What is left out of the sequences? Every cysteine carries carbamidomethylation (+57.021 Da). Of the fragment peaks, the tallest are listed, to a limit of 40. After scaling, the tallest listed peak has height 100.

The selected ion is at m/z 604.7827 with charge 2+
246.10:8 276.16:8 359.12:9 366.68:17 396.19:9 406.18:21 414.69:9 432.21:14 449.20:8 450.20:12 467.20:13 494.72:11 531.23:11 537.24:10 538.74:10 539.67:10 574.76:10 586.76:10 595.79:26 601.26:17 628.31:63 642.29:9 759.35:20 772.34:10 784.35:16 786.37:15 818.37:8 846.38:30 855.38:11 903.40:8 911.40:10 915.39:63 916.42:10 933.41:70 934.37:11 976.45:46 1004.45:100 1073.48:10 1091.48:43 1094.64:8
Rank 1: IRNDEMSSASV
Estimated confidence: 0.99
Alternatives: none
PTMs: none
Chemical formula: C47H81N15O20S
Error: +0.5 ppm
Bond coverage: 6 of 10
Protein match: Xanthine dehydrogenase accessory protein XdhC (CCNA_02700, A0A0H3C9S7)
Location: 328-338
Taxon: Caulobacter vibrioides
Order not shown by the fragments: I1-E5
Labelled peaks: 276.16 y3, 359.12 internal-NDE, 414.69 b7-H2O++, 432.21 y5-H2O, 467.20 b8++, 537.24 b10-H2O++, 595.79 precursor-H2O++, 628.31 b5, 759.35 b6, 846.38 b7, 915.39 b8-H2O, 933.41 b8, 976.45 a9, 1004.45 b9, 1073.48 b10-H2O, 1091.48 b10

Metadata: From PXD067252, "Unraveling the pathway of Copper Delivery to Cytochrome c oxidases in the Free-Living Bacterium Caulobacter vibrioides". The sample was obtained from Caulobacter vibrioides NA1000. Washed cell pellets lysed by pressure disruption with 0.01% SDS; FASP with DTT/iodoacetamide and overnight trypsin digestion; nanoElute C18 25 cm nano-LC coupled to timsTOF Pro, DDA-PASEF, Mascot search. Sample conditions: strain: NA1000; material: whole cells. Peptides were produced with trypsin as the protease. Instrument | timsTOF Pro.